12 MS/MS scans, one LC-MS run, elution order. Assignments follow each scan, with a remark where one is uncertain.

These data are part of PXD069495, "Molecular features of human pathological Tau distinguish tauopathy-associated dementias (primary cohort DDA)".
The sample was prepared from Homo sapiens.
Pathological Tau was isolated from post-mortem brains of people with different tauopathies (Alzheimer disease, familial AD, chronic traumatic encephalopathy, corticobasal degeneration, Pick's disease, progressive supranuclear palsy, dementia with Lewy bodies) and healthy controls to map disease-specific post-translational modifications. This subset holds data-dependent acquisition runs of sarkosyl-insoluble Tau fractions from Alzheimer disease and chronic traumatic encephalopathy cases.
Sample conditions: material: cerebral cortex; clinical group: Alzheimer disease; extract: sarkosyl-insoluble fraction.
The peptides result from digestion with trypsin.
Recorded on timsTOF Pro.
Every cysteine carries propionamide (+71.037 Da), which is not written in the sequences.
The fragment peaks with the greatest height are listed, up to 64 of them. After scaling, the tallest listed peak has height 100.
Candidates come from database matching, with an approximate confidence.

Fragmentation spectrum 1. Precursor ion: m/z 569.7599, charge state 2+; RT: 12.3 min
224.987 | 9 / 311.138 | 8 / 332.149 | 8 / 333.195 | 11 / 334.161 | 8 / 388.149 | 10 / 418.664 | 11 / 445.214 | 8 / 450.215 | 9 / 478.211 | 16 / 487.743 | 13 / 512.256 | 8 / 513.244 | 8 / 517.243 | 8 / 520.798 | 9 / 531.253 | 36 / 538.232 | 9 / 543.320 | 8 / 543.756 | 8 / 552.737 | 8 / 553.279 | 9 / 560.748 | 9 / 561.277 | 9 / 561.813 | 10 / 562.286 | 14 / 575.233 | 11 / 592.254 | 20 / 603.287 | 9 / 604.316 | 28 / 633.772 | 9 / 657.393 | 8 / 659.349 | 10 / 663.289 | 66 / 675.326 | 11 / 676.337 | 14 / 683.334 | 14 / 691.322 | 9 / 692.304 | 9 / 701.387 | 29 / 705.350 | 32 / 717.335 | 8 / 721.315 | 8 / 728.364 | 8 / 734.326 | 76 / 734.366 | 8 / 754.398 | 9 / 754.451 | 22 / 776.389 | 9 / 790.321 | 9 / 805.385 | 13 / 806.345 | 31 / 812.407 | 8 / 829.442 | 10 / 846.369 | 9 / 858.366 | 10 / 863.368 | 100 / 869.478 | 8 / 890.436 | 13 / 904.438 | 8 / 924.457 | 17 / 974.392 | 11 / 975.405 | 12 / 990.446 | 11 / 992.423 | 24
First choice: FQEAANECR
Match probability: 0.90
Protein's organism: Homo sapiens
Termini: one end was not made by the enzyme
Peak identities:
- 478.211: y3 +ECR
- 592.254: y4 +N
- 663.289: y5 +A
- 332.149: y5++
- 734.326: y6 +A
- 863.368: y7 +E
- 790.321: b7
- 575.233: y4-NH3
- 974.392: y8-NH3
- 388.149: b3-NH3
- 560.748: prec-H2O++

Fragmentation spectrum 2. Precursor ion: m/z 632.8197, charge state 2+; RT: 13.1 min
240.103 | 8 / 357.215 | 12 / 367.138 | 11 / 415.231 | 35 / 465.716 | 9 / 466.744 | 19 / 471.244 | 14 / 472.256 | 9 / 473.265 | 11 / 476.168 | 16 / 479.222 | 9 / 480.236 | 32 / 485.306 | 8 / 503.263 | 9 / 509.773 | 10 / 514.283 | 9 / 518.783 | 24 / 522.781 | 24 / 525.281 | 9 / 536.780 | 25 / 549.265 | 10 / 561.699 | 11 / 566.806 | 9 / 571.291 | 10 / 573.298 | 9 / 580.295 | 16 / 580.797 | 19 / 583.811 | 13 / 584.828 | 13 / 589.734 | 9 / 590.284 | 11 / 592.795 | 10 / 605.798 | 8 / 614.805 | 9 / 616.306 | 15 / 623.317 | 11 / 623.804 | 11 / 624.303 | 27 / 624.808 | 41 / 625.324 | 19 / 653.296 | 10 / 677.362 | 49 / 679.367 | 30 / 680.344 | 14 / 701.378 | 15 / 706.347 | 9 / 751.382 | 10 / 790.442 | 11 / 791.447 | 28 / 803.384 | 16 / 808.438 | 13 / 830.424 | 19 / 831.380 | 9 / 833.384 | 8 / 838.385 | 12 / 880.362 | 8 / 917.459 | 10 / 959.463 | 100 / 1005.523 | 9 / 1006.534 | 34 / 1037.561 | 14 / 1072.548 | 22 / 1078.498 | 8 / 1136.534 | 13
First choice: KLN(deam)KTDEEISS
Match probability: 0.98
Protein's organism: Homo sapiens
Peak identities:
- 1136.534: y10
- 357.215: b3 +KLN(deam)
- 485.306: b4 +K
- 701.378: b6 +TD
- 830.424: b7 +E
- 959.463: b8 +E
- 480.236: b8++
- 1072.548: b9 +I
- 536.780: b9++
- 580.295: b10++ +S
- 571.291: b10-H2O++
- 623.804: prec-H2O++
- 624.303: prec-NH3++
- 580.797: b10++ iso1
- 624.808: prec-NH3++ iso1

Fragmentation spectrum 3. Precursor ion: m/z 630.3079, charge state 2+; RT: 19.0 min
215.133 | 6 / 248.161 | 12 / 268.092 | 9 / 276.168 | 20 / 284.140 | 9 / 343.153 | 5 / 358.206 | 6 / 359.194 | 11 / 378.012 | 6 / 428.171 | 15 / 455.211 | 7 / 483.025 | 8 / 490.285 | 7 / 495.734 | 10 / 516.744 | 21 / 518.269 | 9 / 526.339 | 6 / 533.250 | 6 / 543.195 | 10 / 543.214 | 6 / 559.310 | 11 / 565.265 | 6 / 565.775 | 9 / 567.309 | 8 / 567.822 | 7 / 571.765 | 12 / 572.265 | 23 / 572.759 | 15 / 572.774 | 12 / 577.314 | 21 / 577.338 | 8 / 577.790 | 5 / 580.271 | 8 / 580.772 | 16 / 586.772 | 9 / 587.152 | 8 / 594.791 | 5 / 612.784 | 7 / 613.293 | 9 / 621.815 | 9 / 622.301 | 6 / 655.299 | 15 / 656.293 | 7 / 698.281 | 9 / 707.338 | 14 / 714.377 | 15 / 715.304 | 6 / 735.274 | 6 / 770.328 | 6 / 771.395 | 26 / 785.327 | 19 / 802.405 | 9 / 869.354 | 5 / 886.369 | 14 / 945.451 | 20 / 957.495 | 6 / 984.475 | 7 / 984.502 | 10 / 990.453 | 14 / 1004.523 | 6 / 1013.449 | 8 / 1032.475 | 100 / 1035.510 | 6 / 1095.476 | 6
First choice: VQSCGHSLETK
Match probability: 0.99
Protein's organism: Homo sapiens
Termini: one end was not made by the enzyme
Peak identities:
- 248.161: y2 +TK
- 490.285: y4 +LE
- 577.314: y5 +S
- 714.377: y6 +H
- 771.395: y7 +G
- 945.451: y8 +C
- 1032.475: y9 +S
- 516.744: y9++
- 580.772: y10++ +Q
- 770.328: b7
- 359.194: y3-H2O
- 559.310: y5-H2O
- 571.765: y10-H2O++
- 572.265: y10-NH3++
- 1095.476: b10-H2O

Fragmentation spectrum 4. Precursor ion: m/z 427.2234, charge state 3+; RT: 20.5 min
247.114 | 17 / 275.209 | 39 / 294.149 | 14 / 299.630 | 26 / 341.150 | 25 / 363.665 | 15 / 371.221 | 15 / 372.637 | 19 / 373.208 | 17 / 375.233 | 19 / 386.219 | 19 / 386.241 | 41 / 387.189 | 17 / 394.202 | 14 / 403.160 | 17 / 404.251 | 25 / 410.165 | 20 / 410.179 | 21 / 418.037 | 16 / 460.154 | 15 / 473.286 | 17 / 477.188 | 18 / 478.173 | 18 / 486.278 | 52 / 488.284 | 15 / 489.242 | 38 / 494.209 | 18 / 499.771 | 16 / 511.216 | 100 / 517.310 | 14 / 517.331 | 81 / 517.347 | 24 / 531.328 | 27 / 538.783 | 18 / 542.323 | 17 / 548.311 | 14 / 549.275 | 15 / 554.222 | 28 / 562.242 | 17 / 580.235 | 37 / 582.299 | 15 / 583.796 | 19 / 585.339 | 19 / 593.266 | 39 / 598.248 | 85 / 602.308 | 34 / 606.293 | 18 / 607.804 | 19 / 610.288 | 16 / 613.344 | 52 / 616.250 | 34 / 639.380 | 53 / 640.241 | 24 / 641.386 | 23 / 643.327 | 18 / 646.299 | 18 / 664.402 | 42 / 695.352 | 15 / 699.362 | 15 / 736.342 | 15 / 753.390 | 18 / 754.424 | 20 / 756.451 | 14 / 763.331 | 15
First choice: QTES(-h2o)TSFLEKK
Match probability: 0.25
Other candidates: QT(-h2o)ESTSFLEKK [0.25]; QTEST(-h2o)SFLEKK [0.20]; QTE(-h2o)STSFLEKK [0.10]
These differ only in where the modification sits.
Peak identities for the first candidate:
- 275.209: y2 +KK
- 404.251: y3 +E
- 517.331: y4 +L
- 664.402: y5 +F
- 616.250: b6
- 763.331: b7 +F
- 386.241: y3-H2O
- 341.150: b3-H2O
- 410.165: b4-H2O
- 511.216: b5-H2O
- 598.248: b6-H2O

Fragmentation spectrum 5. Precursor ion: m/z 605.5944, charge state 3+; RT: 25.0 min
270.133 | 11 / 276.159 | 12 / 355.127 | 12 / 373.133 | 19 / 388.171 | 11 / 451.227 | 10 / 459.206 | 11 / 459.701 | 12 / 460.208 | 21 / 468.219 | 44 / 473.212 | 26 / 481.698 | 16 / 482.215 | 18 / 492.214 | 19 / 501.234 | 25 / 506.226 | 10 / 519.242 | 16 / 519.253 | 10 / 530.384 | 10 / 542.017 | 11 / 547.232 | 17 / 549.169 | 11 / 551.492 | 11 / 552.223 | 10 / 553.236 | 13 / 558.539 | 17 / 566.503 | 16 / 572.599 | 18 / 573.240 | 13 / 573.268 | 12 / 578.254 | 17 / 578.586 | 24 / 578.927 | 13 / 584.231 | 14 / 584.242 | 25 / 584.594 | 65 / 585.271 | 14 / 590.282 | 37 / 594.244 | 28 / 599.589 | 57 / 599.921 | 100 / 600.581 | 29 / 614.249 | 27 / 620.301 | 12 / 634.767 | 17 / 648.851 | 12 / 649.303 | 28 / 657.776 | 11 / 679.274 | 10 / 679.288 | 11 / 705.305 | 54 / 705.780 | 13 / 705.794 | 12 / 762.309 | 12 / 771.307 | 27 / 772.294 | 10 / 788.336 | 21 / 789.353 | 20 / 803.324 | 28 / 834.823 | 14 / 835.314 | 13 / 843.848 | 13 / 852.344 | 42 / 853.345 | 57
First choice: KQEDFMT(-h2o)TM(ox)DANEEK
Match probability: 0.40
Other candidates: KQEDFMTT(-h2o)M(ox)DANEEK [0.40]
These differ only in where the modification sits.
Peak identities for the first candidate:
- 276.159: y2 +EK
- 519.242: y4 +NE
- 590.282: y5 +A
- 705.305: y6 +D
- 852.344: y7 +M(ox)
- 584.231: y10++ +MT(-h2o)T
- 657.776: y11++ +F
- 843.848: y14++ +QED
- 501.234: b4
- 482.215: b8++
- 705.780: b12++
- 834.823: b14++ +EE
- 388.171: y3-NH3
- 573.240: y5-NH3
- 835.314: y7-NH3
- 771.307: y13-NH3++
- 762.309: b6-NH3
- 473.212: b8-H2O++
- 599.589: prec-H2O+++
- 599.921: prec-NH3+++

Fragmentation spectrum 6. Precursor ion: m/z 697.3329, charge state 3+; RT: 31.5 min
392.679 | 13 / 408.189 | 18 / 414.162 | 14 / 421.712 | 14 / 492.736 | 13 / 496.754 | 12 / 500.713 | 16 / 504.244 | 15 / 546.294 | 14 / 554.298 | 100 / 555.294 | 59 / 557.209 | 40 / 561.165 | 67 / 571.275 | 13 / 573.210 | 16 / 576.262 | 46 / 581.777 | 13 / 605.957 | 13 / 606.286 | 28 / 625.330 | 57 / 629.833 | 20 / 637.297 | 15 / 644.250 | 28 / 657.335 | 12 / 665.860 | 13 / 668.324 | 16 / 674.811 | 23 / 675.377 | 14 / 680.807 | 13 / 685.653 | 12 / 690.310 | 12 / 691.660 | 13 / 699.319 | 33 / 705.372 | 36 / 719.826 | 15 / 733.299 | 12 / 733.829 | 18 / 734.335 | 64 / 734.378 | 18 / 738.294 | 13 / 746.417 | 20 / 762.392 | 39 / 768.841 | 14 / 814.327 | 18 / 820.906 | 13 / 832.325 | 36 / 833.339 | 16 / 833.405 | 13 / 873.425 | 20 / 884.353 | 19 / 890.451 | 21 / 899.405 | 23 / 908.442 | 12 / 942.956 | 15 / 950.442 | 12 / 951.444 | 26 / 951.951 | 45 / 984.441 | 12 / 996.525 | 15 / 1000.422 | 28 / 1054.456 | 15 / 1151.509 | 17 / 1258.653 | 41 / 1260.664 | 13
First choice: STSSSCHAPAVTQHAPYFK
Match probability: 0.90
Protein's organism: Homo sapiens
Termini: one end was not made by the enzyme
Peak identities:
- 554.298: y4
- 625.330: y5 +A
- 762.392: y6 +H
- 890.451: y7 +Q
- 1258.653: y11
- 629.833: y11++
- 820.906: y14++ +CHA
- 951.444: y17++ +SSS
- 668.324: y18+++ +T
- 832.325: b8
- 1000.422: b10 +PA
- 500.713: b10++
- 768.841: b15++
- 873.425: y7-NH3
- 899.405: y16-NH3++
- 942.956: y17-NH3++
- 814.327: b8-H2O
- 691.660: prec-NH3+++
- 408.189: int(PYF)
- 951.951: y17++ iso1

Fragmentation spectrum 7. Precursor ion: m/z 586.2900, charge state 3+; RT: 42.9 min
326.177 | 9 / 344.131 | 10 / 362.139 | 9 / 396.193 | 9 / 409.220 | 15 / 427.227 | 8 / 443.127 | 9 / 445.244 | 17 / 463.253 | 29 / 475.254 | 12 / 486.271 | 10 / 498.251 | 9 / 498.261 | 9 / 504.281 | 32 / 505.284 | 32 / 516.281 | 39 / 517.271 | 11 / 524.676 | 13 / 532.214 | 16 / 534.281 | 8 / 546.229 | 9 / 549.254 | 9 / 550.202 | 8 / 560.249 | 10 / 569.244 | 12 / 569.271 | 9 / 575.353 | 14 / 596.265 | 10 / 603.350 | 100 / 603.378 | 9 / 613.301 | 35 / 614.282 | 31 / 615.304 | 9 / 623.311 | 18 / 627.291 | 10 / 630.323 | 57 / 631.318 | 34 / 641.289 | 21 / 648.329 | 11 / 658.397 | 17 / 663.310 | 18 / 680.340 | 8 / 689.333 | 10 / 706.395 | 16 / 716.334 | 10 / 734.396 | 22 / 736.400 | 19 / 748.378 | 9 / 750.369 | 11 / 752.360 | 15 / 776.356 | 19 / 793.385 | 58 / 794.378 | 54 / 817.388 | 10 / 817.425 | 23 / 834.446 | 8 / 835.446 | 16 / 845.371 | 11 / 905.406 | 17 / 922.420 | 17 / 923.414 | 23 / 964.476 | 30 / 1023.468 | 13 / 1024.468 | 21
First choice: no reliable match

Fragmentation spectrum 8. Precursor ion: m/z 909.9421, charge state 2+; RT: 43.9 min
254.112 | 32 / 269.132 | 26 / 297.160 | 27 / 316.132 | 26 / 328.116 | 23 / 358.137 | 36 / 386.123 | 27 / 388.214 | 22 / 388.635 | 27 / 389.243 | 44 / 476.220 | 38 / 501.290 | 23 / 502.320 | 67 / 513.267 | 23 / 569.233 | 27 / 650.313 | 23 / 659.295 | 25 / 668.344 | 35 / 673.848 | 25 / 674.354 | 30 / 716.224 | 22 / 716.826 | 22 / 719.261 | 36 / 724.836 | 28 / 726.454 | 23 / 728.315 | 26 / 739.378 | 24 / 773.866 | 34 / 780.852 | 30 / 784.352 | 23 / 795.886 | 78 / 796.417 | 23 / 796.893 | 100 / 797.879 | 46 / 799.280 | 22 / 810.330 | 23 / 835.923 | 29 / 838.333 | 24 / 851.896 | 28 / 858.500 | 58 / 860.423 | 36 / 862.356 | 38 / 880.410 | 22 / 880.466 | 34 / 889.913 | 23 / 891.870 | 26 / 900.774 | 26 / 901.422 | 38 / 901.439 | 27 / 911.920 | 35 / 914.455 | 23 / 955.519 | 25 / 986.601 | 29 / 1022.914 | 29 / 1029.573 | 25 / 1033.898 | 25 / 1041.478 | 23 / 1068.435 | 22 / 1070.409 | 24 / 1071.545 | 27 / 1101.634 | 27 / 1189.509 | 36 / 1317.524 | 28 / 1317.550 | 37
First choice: VENEDMN(deam)KDQILLEK
Match probability: 0.85
Protein's organism: Homo sapiens
Peak identities:
- 389.243: y3 +LEK
- 502.320: y4 +L
- 858.500: y7 +DQI
- 986.601: y8 +K
- 1101.634: y9 +N(deam)
- 674.354: y11++ +DM
- 795.886: y13++ +NE
- 860.423: y14++ +E
- 1317.550: b11
- 659.295: b11++
- 726.454: y6-NH3
- 851.896: y14-NH3++
- 569.233: b5-H2O
- 901.422: prec-NH3++

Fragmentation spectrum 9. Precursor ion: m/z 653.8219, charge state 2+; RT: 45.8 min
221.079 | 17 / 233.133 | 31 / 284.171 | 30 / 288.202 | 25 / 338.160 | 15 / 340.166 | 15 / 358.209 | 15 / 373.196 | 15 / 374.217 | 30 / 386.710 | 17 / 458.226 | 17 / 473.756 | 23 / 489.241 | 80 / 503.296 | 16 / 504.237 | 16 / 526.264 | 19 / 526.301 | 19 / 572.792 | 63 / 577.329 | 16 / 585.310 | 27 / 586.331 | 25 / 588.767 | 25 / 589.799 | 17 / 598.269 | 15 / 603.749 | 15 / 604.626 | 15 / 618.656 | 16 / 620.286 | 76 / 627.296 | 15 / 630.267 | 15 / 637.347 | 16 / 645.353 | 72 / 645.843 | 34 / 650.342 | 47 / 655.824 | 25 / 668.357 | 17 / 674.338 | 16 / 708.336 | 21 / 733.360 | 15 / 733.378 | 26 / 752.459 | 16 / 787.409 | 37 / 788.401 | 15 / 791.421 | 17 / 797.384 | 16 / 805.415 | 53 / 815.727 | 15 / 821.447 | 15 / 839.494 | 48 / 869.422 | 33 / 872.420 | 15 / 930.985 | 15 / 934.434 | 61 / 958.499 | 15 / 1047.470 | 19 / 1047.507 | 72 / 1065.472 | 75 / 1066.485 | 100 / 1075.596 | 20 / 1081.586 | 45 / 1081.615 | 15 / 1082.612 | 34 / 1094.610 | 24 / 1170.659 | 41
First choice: IQMSNLMN(deam)QAR
Match probability: 0.95
Protein's organism: Homo sapiens
Peak identities:
- 374.217: y3 +QAR
- 489.241: y4 +N(deam)
- 620.286: y5 +M
- 733.360: y6 +L
- 934.434: y8 +SN
- 1065.472: y9 +M
- 373.196: b3 +IQM
- 1047.470: y9-H2O
- 588.767: y10-NH3++
- 1066.485: y9 iso1

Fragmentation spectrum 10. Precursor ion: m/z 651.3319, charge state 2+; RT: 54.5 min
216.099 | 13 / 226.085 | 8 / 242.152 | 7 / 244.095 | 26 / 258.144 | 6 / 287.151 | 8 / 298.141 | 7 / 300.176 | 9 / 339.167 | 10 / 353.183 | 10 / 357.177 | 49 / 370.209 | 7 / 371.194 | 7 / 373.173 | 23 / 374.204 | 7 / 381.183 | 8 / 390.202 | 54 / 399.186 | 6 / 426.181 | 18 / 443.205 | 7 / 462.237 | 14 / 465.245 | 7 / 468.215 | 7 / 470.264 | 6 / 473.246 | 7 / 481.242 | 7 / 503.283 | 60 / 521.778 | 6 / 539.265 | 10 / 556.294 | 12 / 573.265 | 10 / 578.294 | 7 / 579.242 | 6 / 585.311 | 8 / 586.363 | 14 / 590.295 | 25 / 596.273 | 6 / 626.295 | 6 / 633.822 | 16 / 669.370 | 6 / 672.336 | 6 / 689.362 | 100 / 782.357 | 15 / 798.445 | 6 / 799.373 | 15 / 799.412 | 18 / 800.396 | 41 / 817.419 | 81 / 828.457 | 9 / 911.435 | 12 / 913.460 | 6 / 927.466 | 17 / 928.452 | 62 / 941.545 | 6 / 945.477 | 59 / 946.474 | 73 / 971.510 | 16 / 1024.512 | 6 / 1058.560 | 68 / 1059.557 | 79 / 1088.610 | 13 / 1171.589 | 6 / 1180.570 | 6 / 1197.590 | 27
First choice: NELQQWINEK
Match probability: 0.99
Protein's organism: Homo sapiens
Termini: one end was not made by the enzyme
Peak identities:
- 390.202: y3 +NEK
- 503.283: y4 +I
- 689.362: y5 +W
- 817.419: y6 +Q
- 945.477: y7 +Q
- 473.246: y7++
- 1058.560: y8 +L
- 244.095: b2 +NE
- 357.177: b3 +L
- 799.373: b6 +QQW
- 258.144: y2-H2O
- 373.173: y3-NH3
- 672.336: y5-NH3
- 799.412: y6-H2O
- 800.396: y6-NH3
- 927.466: y7-H2O
- 928.452: y7-NH3
- 585.311: y9-H2O++
- 226.085: b2-H2O
- 339.167: b3-H2O
- 468.215: b4-NH3
- 596.273: b5-NH3
- 782.357: b6-NH3
- 216.099: a2
- 242.152: int(LQ)
- 353.183: int(ELQ-H2O)
- 370.209: int(LQQ)
- 371.194: int(ELQ)
- 443.205: int(QQW)
- 1059.557: y8 iso1

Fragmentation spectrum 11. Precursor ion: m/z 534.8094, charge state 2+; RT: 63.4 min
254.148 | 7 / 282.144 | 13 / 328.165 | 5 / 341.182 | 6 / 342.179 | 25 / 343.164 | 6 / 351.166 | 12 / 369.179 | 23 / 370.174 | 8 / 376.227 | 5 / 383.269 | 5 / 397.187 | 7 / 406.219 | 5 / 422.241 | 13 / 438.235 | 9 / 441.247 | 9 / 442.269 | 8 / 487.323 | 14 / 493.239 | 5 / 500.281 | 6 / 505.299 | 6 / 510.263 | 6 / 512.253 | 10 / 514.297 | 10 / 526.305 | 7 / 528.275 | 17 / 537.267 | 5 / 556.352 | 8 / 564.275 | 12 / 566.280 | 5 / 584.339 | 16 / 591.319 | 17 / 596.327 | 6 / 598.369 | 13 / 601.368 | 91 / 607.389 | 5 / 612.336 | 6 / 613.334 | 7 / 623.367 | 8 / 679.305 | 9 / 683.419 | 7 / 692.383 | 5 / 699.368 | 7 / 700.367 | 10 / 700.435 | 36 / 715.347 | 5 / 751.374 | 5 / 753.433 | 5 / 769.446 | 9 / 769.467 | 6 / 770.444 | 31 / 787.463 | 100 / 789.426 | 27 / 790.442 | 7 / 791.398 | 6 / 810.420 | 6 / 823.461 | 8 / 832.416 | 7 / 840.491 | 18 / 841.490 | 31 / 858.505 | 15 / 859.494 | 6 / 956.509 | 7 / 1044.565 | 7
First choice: D(-h2o)LASVNNLLK
Match probability: 0.85
Protein's organism: Homo sapiens
Peak identities:
- 487.323: y4
- 601.368: y5 +N
- 700.435: y6 +V
- 787.463: y7 +S
- 858.505: y8 +A
- 282.144: b3 +D(-h2o)LA
- 369.179: b4 +S
- 584.339: y5-NH3
- 683.419: y6-NH3
- 769.446: y7-H2O
- 770.444: y7-NH3
- 840.491: y8-H2O
- 351.166: b4-H2O
- 564.275: b6-H2O
- 679.305: b7-NH3
- 791.398: b8-H2O
- 254.148: a3
- 341.182: a4
- 342.179: int(NNL)
- 441.247: int(VNNL)

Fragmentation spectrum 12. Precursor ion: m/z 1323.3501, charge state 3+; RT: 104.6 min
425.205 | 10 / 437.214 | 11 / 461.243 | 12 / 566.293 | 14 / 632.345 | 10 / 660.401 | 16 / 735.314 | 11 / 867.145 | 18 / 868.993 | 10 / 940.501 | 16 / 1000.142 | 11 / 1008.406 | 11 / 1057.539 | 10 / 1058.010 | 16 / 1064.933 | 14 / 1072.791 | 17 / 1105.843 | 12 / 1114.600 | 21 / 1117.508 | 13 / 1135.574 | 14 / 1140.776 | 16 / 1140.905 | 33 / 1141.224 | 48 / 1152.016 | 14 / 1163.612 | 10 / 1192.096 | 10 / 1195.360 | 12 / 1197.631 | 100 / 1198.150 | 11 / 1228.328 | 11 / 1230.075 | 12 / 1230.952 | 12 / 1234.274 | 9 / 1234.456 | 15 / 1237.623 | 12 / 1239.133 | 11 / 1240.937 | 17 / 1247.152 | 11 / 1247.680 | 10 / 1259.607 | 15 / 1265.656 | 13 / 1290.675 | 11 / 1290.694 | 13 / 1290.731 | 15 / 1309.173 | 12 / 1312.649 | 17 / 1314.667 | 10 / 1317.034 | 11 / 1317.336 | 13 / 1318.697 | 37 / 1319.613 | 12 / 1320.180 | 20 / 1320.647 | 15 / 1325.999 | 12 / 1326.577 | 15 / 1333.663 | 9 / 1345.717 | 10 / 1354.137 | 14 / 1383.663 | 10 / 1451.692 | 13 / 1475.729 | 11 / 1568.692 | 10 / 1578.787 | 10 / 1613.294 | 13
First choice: FVDVLGLEEESLGSVPAPACALLLLFPLTAQHEN(deam)FR
Match probability: 0.40
Peak identities:
- 437.214: y3 +N(deam)FR
- 1197.631: y21++
- 1247.152: y22++ +V
- 1290.694: y23++ +S
- 461.243: b4
- 1475.729: b14
- 1317.336: prec-H2O+++